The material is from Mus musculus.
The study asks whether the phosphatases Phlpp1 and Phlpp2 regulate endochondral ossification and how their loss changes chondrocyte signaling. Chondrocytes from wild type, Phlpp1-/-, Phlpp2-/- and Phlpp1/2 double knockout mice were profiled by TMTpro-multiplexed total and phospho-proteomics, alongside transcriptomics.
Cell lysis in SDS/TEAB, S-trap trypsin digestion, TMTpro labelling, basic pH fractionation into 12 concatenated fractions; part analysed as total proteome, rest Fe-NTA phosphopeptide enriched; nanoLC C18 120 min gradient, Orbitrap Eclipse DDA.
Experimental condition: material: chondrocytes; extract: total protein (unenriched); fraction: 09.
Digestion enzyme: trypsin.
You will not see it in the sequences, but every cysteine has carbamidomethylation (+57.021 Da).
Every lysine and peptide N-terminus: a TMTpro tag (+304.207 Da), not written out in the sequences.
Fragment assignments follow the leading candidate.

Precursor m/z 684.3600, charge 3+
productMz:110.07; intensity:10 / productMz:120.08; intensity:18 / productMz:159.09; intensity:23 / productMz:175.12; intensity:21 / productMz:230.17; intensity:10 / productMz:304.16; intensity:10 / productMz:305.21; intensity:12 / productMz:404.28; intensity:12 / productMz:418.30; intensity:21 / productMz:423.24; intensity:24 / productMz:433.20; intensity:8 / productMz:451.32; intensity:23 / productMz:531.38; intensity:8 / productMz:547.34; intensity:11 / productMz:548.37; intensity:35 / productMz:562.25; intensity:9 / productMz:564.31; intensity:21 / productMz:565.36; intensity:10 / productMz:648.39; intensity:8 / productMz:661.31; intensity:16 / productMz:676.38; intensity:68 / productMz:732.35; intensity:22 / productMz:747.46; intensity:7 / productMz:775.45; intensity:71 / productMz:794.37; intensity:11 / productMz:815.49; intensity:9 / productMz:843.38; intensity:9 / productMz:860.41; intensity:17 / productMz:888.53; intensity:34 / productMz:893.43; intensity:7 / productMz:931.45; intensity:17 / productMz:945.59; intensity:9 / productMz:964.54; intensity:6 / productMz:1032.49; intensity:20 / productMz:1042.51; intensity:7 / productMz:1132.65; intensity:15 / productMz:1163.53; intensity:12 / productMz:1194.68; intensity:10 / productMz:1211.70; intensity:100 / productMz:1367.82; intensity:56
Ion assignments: y1 at 175.12, y2 at 304.16, tag ion at 305.21, b1 at 418.30, y3 at 433.20, b2 at 547.34, y4 at 562.25, y5 at 661.31, b3 at 676.38, y6 at 732.35, a4 at 747.46, b4 at 775.45, y7-NH3 at 843.38, y7 at 860.41, b5 at 888.53, y8 at 931.45, y9 at 1032.49, y10 at 1163.53
Ranked matches:
- IEEVLMTAQAVEEER - 99%
Molecular formula: C81[13C]7H148N20[15N]2O31S; Precursor error: +0.2 ppm; Protein: Rho guanine nucleotide exchange factor 12 (Arhgef12, Q8R4H2); Location: 526-540; Protein's organism: Mus musculus